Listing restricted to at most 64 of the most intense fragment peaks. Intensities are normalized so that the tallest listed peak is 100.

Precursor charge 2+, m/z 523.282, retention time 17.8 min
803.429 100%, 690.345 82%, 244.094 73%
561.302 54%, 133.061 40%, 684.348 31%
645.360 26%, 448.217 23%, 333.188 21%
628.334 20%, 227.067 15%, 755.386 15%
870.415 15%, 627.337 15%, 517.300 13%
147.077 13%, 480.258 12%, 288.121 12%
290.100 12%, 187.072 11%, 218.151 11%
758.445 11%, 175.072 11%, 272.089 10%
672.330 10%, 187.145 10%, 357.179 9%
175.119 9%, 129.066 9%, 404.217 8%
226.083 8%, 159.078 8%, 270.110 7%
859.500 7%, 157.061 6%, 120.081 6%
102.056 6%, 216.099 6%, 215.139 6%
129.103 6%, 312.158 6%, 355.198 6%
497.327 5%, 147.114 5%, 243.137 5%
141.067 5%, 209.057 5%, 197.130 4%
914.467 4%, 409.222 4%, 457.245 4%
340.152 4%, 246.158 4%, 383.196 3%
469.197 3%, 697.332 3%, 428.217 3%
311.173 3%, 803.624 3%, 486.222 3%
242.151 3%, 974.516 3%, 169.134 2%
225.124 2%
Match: ADTIQLADAK
ID confidence: secure
Other possibilities: none found
Calculated monoisotopic mass: 1044.5451 Da
Cleavages seen: 8 of 9
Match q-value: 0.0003
Protein: Chemotaxis protein (C3Y92_11460, A0A4P6HKU2)
Protein positions: 2-11
Peak annotations: y1 147.11; y2 218.15; y4 404.22; y5 517.30; y6 645.36; y7 758.45; y8 859.50; y9 974.52; b2 187.07; b3 288.12; y1-H2O 129.10; y6-NH3 628.33; b3-H2O 270.11; b4-H2O 383.20; a2 159.08

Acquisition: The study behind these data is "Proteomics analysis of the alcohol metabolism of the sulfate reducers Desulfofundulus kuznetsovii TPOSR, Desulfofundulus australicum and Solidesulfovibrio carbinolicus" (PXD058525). Conditions of this sample: material: cells; genotype: wild type; treatment: electron donor: methanol; dose: 20 mM; medium: sulfate basal medium with cobalt and vitamin B12; time: mid-exponential phase. The proteins underwent trypsin digestion. Instrument: Orbitrap Exploris 480, HCD.